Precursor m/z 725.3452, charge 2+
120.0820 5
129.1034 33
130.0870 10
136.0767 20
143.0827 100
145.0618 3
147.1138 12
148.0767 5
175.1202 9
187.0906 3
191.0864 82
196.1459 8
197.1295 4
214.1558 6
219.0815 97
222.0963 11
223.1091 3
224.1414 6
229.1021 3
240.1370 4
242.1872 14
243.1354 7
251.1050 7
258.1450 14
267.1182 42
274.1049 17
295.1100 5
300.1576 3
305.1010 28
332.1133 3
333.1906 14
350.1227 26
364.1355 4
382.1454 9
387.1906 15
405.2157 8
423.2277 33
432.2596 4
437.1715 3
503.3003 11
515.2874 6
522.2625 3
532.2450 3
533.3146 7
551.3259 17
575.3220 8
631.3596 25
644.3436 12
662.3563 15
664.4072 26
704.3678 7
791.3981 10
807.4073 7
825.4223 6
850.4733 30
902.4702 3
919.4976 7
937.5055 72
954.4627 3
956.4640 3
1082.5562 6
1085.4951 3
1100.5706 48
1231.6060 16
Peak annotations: 120.0820 (immonium F) | 129.1034 (y1-H2O) | 130.0870 (y1-NH3) | 136.0767 (immonium Y) | 145.0618 (internal SG) | 147.1138 (y1) | 191.0864 (a2) | 219.0815 (b2) | 223.1091 (internal YS-CO) | 242.1872 (internal LK) | 243.1354 (internal EL) | 251.1050 (internal YS) | 258.1450 (y2-H2O) | 274.1049 (internal SGE) | 300.1576 (internal GEL) | 332.1133 (b3-H2O) | 350.1227 (b3) | 364.1355 (internal MYS-H2O) | 382.1454 (internal MYS) | 387.1906 (internal SGEL) | 405.2157 (y3-H2O) | 423.2277 (y3) | 437.1715 (internal YSGE) | 533.3146 (y4-H2O) | 551.3259 (y4) | 664.4072 (y5) | 850.4733 (y7) | 919.4976 (y8-H2O) | 937.5055 (y8) | 1082.5562 (y9-H2O) | 1100.5706 (y9) | 1231.6060 (y10)
Top candidate: SMMYSGELKFEK
Conf.: 65%
Close rivals: AM(+15.99)MYSGELKFEK 30%
Different peptides fit this precursor.
Neutral mass: 1448.676 Da

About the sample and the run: The sample analysed here came from Homo sapiens. The peptides result from digestion with trypsin. Precursors were fragmented using HCD.